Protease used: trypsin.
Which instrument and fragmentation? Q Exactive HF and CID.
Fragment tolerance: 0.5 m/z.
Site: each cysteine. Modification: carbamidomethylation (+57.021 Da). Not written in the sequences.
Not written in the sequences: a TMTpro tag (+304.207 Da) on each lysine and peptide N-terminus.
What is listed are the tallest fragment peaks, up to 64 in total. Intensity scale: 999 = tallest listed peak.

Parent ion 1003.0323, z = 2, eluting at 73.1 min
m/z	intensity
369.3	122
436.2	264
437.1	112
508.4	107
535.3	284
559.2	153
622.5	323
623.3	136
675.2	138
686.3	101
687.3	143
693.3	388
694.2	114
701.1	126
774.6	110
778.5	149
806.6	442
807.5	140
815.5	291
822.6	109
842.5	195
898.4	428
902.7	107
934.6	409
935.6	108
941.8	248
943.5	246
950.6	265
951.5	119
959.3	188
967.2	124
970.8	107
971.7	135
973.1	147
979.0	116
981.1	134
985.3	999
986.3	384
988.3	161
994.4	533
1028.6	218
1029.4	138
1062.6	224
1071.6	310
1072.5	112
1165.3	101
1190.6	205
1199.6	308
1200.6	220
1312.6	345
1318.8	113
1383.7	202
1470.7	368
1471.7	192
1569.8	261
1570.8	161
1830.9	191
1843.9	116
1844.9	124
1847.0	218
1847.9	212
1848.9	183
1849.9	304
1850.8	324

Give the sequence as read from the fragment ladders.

The precursor at m/z 1003.0323, charge 2+, has a neutral mass of 2004.050 Da.

y ladder from the C-terminus, baseline water + proton = 19.018:
y ion 559.2: +540.2 = a gap that this step does not resolve
y ion 687.3: +128.1 = Q
y ion 815.5: +128.2 = Q
y ion 943.5: +128.0 = Q
y ion 1071.6: +128.1 = Q
y ion 1199.6: +128.0 = Q
y ion 1312.6: +113.0 = L/I
y ion 1383.7: +71.1 = A
y ion 1470.7: +87.0 = S
y ion 1569.8: +99.1 = V
MH+ - last y ion: 435.3 = M with the terminal +304.21

With a proton (1.007) as the starting point, the b ladder from the N-terminus reads:
b1 436.2: +435.2 = M with the terminal +304.21
b2 535.3: +99.1 = V
b3 622.5: +87.2 = S
b4 693.3: +70.8 = A
b5 806.6: +113.3 = L/I
b6 934.6: +128.0 = Q
b7 1062.6: +128.0 = Q
b8 1190.6: +128.0 = Q
b9 1318.8: +128.2 = Q
b ion 1830.9: +512.1 = a gap that this step does not resolve
Gap from the last b ion to MH+ - H2O: 156.1 = R

b 1830.9 plus y 559.2 differs from the neutral mass plus two protons by 384.0 = a gap that this step does not resolve

Combined: MVSALQQQQQ[384.0]R. These steps give only the mass of each gap. Each L may be isoleucine.

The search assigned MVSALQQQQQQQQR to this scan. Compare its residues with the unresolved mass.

The gap of 384.0 is QQQ, calculated 384.176.
Peptide mass: 2004.050 Da (calculated).

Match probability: 0.99
Assigned peaks: 559.2 y4, 687.3 y5, 815.5 y6, 943.5 y7, 1071.6 y8, 1199.6 y9, 1312.6 y10, 1383.7 y11, 1470.7 y12, 1569.8 y13, 436.2 b1, 535.3 b2, 622.5 b3, 693.3 b4, 806.6 b5, 934.6 b6, 1062.6 b7, 1190.6 b8, 1318.8 b9, 1830.9 b13, 675.2 b4-H2O, 778.5 a5, 994.4 parent-H2O++, 694.2 b4 isotope, 807.5 b5 isotope, 935.6 b6 isotope, 1072.5 y8 isotope, 1200.6 y9 isotope, 1471.7 y12 isotope, 1570.8 y13 isotope